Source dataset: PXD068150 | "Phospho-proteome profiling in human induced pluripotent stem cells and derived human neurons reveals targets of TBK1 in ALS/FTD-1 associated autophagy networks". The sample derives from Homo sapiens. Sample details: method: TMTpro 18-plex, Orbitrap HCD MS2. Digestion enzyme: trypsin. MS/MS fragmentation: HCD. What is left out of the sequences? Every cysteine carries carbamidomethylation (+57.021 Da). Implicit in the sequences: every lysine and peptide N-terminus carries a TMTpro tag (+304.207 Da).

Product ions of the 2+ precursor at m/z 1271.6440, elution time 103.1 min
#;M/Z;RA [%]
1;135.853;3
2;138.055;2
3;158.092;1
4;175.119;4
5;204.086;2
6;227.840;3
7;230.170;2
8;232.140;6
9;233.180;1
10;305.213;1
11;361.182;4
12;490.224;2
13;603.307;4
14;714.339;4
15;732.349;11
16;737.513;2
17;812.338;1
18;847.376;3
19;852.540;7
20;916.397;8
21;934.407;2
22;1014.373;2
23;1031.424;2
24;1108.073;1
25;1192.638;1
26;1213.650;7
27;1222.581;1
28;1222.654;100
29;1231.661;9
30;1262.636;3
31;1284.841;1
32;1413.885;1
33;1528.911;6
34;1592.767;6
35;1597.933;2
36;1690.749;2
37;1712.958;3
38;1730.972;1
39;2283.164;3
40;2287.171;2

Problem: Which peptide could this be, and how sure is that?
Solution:
1) KDKEDS[+79.9663]DELEEGR: 0.99

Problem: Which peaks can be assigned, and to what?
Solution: 158.092 [y(1)-17]; 175.119 [y(1)]; 232.140 [y(2)]; 305.213 [intact tag]; 361.182 [y(3)]; 490.224 [y(4)]; 603.307 [y(5)]; 714.339 [y(6)-18]; 732.349 [y(6)]; 737.513 [b(1)]; 847.376 [y(7)]; 852.540 [b(2)]; 916.397 [y(8)-98]; 1014.373 [y(8)]; 1031.424 [y(9)-98]; 1222.654 [prec-98(2+)]; 1262.636 [prec-18(2+)]; 1284.841 [b(3)]; 1413.885 [b(4)]; 1528.911 [b(5)]; 1592.767 [y(11)-98]; 1597.933 [b(6)-98]; 1690.749 [y(11)]; 1712.958 [b(7)-98]

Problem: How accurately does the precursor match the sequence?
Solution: theoretical_mz=1271.6463; error=-1.8 ppm.